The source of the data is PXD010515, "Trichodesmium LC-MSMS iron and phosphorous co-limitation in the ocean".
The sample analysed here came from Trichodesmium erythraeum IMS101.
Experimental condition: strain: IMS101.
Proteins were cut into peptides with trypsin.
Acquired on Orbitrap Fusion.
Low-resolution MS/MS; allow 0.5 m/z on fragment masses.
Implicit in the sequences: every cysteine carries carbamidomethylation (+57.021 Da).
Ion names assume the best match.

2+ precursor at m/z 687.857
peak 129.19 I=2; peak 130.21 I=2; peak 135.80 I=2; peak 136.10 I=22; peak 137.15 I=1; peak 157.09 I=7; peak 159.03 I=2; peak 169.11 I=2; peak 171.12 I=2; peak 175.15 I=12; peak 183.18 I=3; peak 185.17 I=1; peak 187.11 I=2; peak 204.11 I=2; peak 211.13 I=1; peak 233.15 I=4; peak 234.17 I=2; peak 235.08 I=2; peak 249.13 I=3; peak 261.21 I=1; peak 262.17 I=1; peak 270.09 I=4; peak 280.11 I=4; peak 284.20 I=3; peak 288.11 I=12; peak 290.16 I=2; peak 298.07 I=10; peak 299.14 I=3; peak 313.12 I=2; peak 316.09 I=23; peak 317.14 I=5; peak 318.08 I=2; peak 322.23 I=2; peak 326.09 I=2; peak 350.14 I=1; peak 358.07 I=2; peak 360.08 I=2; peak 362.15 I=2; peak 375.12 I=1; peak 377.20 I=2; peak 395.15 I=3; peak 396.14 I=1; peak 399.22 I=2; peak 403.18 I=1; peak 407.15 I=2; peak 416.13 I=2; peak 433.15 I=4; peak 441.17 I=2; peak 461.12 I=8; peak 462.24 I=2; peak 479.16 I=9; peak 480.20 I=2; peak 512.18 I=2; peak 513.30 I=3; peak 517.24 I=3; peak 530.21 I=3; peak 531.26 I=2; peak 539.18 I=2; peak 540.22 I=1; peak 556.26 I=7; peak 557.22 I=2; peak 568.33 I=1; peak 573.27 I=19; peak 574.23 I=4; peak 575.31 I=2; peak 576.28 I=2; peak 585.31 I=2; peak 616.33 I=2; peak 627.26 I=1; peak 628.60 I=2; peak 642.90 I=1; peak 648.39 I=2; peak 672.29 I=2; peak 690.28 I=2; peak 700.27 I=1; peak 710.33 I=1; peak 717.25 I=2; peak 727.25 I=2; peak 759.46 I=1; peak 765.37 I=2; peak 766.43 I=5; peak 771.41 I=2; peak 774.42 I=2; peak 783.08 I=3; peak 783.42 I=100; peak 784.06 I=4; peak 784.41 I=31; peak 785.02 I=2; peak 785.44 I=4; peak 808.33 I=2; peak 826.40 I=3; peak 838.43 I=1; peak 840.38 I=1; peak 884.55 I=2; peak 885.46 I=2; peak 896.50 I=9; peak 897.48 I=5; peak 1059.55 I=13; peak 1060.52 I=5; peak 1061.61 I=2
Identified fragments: {"783.42": "y7", "316.09": "b2", "136.10": "imm Y", "573.27": "y5", "1059.55": "y9", "175.15": "y1", "288.11": "a2", "298.07": "b2-H2O", "896.50": "y8", "479.16": "b3", "461.12": "b3-H2O", "556.26": "y5-NH3", "157.09": "y1-H2O", "1060.52": "y9 13C", "766.43": "y7-NH3", "897.48": "y8 13C", "774.42": "a6", "462.24": "b3-H2O 13C", "557.22": "y5-NH3 13C", "480.20": "b3 13C"}
Top hit: EWYIPIPVSDR
Match probability: 0.99
Not ruled out: none close
Modifications: none | Molecular formula: C65H95N15O18 | Calculated mass: 1373.6980 Da | Backbone bonds with an ion: 5 of 10 | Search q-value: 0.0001 | Source protein: Rho termination factor-like (Tery_0018, Q11AD2) | Location: 162-172 | Taxon: Trichodesmium erythraeum | Order taken from the database: E1-W2, P5-I6, P7-D10